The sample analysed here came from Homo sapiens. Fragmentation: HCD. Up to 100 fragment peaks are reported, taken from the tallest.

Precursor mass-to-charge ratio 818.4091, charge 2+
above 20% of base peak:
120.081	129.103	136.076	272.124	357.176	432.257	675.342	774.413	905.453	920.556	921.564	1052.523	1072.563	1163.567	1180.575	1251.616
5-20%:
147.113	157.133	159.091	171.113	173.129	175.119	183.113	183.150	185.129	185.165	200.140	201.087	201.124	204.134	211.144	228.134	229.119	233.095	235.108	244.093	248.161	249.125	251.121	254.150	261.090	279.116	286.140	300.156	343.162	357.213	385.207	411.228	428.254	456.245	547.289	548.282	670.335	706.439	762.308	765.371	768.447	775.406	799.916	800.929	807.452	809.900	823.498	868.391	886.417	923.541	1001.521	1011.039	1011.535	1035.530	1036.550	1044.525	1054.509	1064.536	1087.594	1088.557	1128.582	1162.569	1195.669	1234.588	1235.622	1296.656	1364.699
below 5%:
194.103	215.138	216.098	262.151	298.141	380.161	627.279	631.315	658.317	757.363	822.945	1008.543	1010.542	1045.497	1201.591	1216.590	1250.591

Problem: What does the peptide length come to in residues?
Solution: The peptide is 15 residues long.

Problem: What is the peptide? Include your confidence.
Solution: VGDLAQFMVQN(+0.98)GLSR 0.99

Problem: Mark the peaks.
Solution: 175.119 [y1], 262.151 [y2], 432.257 [y4], 547.289 [y5], 675.342 [y6], 774.413 [y7], 905.453 [y8], 1052.523 [y9], 1180.575 [y10], 1251.616 [y11], 1364.699 [y12], 272.124 [b3], 385.207 [b4], 456.245 [b5], 658.317 [y6-NH3], 1162.569 [y10-H2O], 1234.588 [y11-NH3], 129.103 [a2], 357.213 [a4], 809.900 [prec-NH3++], 157.133 [int LA-CO], 171.113 [int GL], 173.129 [int LS-CO], 183.113 [int LS-H2O], 185.129 [int LA], 200.140 [int VQ-CO], 201.124 [int LS], 216.098 [int QN(+0.98)-CO], 228.134 [int VQ], 229.119 [int DL], 244.093 [int QN(+0.98)], 251.121 [int FM-CO], 279.116 [int FM], 286.140 [int GDL], 300.156 [int DLA], 343.162 [int VQN(+0.98)], 357.176 [int GDLA], 120.081 [imm(F)]